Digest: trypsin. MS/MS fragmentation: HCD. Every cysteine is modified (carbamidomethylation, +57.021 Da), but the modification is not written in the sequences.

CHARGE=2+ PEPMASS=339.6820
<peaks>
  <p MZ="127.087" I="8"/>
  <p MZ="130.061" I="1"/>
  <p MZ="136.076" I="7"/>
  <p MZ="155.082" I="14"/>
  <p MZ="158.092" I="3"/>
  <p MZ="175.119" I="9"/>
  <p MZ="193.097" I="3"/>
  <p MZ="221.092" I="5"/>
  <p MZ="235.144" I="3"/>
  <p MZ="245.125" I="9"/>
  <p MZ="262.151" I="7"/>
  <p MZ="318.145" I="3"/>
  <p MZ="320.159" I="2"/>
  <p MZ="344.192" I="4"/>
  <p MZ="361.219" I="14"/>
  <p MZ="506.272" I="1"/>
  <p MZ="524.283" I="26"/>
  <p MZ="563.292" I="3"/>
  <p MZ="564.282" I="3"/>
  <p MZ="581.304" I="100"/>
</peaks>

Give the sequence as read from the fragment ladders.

In neutral form, the 2+ precursor at m/z 339.6820 has a mass of 677.349 Da.

y series, read from the C-terminus, starting from water plus a proton (19.018):
y1 175.119: +156.101 = R
y2 262.151: +87.032 = S
y3 361.219: +99.068 = V
y4 524.283: +163.064 = Y
y5 581.304: +57.021 = G
The last y ion falls 97.05 short of MH+, which corresponds to P

b ions, from the N-terminus, starting at a proton (1.007):
b2 155.082: +154.075 = a mass that would fit G + P
b3 318.145: +163.063 = Y
Gap between the last b ion and the whole peptide (MH+, less water): 342.20 = residues left unassigned

The peptide assignment is PGYVSR, for which the calculated mass is 677.350 Da.

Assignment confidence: secure, 99%
Peak assignments: y5 = 581.304, y4 = 524.283, y3 = 361.219, b2 = 155.082, y1 = 175.119, y2-NH3 = 245.125, a2 = 127.087, immonium Y = 136.076, y2 = 262.151, internal GY = 221.092, y3-NH3 = 344.192, internal GY-CO = 193.097, y5-H2O = 563.292, y1-NH3 = 158.092, b3 = 318.145, y5-NH3 = 564.282, internal GYV = 320.159, y4-H2O = 506.272